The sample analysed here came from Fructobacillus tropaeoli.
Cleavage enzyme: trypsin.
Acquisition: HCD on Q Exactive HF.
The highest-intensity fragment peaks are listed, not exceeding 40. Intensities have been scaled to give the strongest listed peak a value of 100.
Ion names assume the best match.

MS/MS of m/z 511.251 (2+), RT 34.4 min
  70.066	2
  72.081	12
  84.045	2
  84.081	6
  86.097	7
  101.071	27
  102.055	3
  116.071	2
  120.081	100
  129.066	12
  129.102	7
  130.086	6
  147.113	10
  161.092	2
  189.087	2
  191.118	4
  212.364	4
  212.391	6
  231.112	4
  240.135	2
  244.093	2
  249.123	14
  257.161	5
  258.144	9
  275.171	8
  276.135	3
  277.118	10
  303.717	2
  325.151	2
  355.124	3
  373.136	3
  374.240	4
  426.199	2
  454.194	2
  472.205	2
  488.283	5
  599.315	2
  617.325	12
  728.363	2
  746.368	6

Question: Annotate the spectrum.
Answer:
72.081 immonium V
84.045 immonium E-H2O
84.081 immonium K-NH3
101.071 a_2
102.055 immonium E
120.081 immonium F
129.066 b_2
129.102 y_1-H2O
130.086 y_1-NH3
147.113 y_1
244.093 int EN
249.123 int FE-CO
257.161 y_2-H2O
258.144 y_2-NH3
275.171 y_2
276.135 b_3
277.118 int FE
355.124 int EEN-H2O
373.136 int EEN
374.240 y_3
472.205 int EENV
488.283 y_4
599.315 y_5-H2O
617.325 y_5
728.363 y_6-H2O
746.368 y_6

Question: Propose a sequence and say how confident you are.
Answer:
- GAFEENVQK (0.99)